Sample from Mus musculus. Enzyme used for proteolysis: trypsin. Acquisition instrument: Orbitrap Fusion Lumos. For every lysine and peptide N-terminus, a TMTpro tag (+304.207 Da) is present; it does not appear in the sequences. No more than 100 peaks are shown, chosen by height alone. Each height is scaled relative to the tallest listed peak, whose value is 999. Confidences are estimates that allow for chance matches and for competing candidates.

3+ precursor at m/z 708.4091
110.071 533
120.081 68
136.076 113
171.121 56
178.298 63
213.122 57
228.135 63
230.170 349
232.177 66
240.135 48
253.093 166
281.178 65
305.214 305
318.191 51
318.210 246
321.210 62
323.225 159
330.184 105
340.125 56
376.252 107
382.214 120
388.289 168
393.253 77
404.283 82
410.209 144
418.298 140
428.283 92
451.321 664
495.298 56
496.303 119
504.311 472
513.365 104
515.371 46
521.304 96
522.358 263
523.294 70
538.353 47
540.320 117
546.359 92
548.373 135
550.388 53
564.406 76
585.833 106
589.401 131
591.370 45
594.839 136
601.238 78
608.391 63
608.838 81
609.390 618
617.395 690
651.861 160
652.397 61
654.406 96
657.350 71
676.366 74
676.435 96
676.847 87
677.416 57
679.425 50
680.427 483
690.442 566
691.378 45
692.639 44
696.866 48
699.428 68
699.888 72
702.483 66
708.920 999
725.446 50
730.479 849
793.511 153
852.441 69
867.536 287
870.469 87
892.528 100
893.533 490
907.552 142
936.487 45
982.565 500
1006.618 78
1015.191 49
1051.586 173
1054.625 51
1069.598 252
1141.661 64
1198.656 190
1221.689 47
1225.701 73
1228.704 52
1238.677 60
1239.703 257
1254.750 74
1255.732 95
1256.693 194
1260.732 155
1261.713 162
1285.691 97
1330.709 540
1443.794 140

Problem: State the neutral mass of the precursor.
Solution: 2122.205 Da, which is the difference m/z − 1.00728 multiplied by 3.

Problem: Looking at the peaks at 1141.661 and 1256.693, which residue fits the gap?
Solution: Delta = 115.032; match: aspartate (D) (residue mass 115.027).

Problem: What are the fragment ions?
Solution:
m/z 451.321: y1 +K
m/z 522.358: y2 +A
m/z 609.390: y3 +S
m/z 680.427: y4 +A
m/z 793.511: y5 +L
m/z 907.552: y6 +N
m/z 1054.625: y7 +F
m/z 1141.661: y8 +S
m/z 1256.693: y9 +D
m/z 376.252: b1 +A
m/z 504.311: b2 +Q
m/z 617.395: b3 +I
m/z 730.479: b4 +I
m/z 867.536: b5 +H
m/z 982.565: b6 +D
m/z 1069.598: b7 +S
m/z 608.838: b8 2+ +F
m/z 1330.709: b9 +N
m/z 1443.794: b10 +L
m/z 1238.677: y9-H2O
m/z 1051.586: b7-H2O
m/z 1198.656: b8-H2O
m/z 657.350: b9-NH3 2+
m/z 589.401: a3
m/z 702.483: a4
m/z 228.135: internal-NL
m/z 253.093: internal-HD
m/z 340.125: internal-HDS
m/z 110.071: immonium H
m/z 120.081: immonium F
m/z 305.214: cleaved tag

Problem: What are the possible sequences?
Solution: {"AQIIHDSFNLASAK": 0.99}

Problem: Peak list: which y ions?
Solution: y1, y2, y3, y4, y5, y6, y7, y8 and y9.

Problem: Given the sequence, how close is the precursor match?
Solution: The computed m/z is 708.4083; the error is therefore +1.1 ppm.

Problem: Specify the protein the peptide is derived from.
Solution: Aminopeptidase N (Anpep, P97449), residues 658 to 671.